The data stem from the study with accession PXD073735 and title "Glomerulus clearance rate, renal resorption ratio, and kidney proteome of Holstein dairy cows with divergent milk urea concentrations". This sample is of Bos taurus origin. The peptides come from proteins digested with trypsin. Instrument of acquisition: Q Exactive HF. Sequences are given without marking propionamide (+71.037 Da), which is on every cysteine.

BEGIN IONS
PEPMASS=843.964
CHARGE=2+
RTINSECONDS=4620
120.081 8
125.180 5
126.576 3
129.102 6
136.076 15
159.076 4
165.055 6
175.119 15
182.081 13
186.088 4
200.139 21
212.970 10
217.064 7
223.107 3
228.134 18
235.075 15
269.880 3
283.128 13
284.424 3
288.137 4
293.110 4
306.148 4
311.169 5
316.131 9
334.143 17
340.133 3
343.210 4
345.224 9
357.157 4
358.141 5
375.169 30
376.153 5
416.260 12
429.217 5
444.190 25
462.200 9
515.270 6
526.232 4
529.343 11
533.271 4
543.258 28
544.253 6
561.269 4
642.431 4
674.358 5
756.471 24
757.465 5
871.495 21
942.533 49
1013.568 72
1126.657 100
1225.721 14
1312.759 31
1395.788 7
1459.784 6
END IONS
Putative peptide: NIM[+15.9949]SVLAADNLLAGLR
Confidence: confident
Alternatives: none found
Formula: C72H127N21O23S
Calculated mass: 1685.9134 Da
Bond coverage: 13 of 15
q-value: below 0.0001
Taxon: Bos taurus
Observed mass: 1685.913 Da
Assignments: 175.119 [y1+] | 200.139 [a2+] | 217.064 [int. M[+15.9949]S-H2O] | 228.134 [b2+] | 235.075 [int. M[+15.9949]S] | 311.169 [b3-CH4SO+] | 316.131 [int. M[+15.9949]SV-H2O] | 334.143 [int. M[+15.9949]SV] | 345.224 [y3+] | 357.157 [b3-H2O+] | 358.141 [b3-NH3+] | 375.169 [b3+] | 416.260 [y4+] | 444.190 [b4-H2O+] | 462.200 [b4+] | 529.343 [y5+] | 533.271 [a5+] | 543.258 [b5-H2O+] | 561.269 [b5+] | 642.431 [y6+] | 674.358 [b6+] | 756.471 [y7+] | 871.495 [y8+] | 942.533 [y9+] | 1013.568 [y10+] | 1126.657 [y11+] | 1225.721 [y12+] | 1312.759 [y13+] | 1395.788 [y14-CH4SO+] | 1459.784 [y14+]